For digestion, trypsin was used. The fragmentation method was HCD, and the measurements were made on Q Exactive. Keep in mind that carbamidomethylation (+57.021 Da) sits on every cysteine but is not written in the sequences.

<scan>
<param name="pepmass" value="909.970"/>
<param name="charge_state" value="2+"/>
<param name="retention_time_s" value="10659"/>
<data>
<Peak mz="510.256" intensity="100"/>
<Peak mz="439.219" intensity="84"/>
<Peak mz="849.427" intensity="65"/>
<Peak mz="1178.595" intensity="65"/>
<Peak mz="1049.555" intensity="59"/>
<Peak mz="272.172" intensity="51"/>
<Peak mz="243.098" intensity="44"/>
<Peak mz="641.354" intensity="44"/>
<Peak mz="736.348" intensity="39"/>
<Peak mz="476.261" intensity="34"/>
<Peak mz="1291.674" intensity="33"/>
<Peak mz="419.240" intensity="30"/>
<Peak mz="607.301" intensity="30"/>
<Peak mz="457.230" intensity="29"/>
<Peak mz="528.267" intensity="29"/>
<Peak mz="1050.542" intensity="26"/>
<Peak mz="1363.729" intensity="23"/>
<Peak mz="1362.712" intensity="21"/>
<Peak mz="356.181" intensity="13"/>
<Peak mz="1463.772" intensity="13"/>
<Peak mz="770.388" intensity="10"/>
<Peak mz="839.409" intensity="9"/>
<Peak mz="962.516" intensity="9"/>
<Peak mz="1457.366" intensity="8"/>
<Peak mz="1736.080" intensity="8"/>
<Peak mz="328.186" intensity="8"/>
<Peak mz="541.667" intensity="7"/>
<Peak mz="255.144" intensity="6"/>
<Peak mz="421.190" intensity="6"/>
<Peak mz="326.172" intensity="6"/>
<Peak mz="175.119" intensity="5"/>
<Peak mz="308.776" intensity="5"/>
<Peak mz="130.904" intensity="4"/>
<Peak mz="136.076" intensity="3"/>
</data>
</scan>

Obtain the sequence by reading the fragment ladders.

The precursor m/z of 909.970 at charge 2+ translates to a neutral mass of 1817.925 Da.

y series, reading in from the C-terminus, initial value water plus a proton (19.018):
y1 175.119: +156.101 = R
y2 272.172: +97.053 = P
y3 419.240: +147.068 = F
y4 476.261: +57.021 = G
y5 607.301: +131.040 = M
y6 736.348: +129.047 = E
y7 849.427: +113.079 = L/I
y8 962.516: +113.089 = L/I
y9 1049.555: +87.039 = S
y10 1178.595: +129.040 = E
y11 1291.674: +113.079 = L/I
y12 1362.712: +71.038 = A
y13 1463.772: +101.060 = T
From: last y ion; to: whole peptide (MH+); difference: 355.16 = residues not identified by this step

The b series is read from the N-terminus and starts from a proton (1.007):
b2 243.098: +242.091 = a gap, perhaps N + Q
b3 356.181: +113.083 = L/I
b4 457.230: +101.049 = T
b5 528.267: +71.037 = A
b6 641.354: +113.087 = L/I
b7 770.388: +129.034 = E

What the steps support is <242.091>LTALESLLEMGFPR; they leave the rest open. L = Leu or Ile.

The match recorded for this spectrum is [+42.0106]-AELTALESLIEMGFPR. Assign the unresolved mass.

- [+42.0106]-AE: calculated 242.090, observed 242.091
Total: 1817.923 Da calculated, 1817.925 Da from the precursor.

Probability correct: 0.99
Fragment ions: y1 175.119 | b2 243.098 | y2-NH3 255.144 | y2 272.172 | a3 328.186 | b3 356.181 | y3 419.240 | b4-H2O 439.219 | b4 457.230 | y4 476.261 | b5-H2O 510.256 | b5 528.267 | y5 607.301 | b6 641.354 | y6 736.348 | b7 770.388 | b8-H2O 839.409 | y7 849.427 | y8 962.516 | y9 1049.555 | y10 1178.595 | y11 1291.674 | y12 1362.712 | y13 1463.772